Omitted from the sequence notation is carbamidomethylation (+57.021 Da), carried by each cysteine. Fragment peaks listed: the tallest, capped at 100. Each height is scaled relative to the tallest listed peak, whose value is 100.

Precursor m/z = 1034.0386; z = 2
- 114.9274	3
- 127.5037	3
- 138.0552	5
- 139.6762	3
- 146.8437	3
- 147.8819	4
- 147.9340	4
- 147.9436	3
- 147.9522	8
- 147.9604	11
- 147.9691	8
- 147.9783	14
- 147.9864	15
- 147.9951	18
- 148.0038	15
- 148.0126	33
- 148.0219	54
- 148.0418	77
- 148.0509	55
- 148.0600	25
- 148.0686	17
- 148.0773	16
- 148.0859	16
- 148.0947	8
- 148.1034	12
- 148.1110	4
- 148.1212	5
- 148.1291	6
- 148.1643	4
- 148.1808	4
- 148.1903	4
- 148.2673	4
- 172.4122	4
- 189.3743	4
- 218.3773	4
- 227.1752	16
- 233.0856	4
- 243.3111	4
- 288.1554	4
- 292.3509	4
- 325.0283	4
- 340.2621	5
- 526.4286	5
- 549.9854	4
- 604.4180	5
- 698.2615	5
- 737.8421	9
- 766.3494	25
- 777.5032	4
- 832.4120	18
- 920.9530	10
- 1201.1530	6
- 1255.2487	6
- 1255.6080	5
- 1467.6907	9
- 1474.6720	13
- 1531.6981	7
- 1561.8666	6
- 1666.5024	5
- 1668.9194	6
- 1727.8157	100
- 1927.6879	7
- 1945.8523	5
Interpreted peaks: 1474.6720: y13, 737.8421: y13^2, 1531.6981: y14 +G, 766.3494: y14^2, 1727.8157: y16 +PV, 920.9530: y17^2 +L, 227.1752: b2 +LI, 340.2621: b3 +L, 1467.6907: y14-64
Peptide call: LILPVGPAGGNQM(+15.99)LEQYDK(+8.01), probability 0.50 / something else, probability 0.50
Precursor neutral mass: 2066.063 Da

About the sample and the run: Species of origin: Homo sapiens. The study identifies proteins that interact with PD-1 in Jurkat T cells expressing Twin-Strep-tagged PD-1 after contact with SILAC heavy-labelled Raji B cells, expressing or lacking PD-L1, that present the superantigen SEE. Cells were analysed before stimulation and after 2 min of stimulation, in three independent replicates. The sample: strain: Jurkat T cells with heavy-labelled Raji B cells; material: PD-1-OST affinity-purified complexes from cell lysate; extract: Strep-Tactin affinity purification. The digestion used trypsin. Mass spectrometer: Orbitrap Fusion Lumos. The peak lists were processed by MaxQuant, which moves fragments of known charge to their 1+ m/z.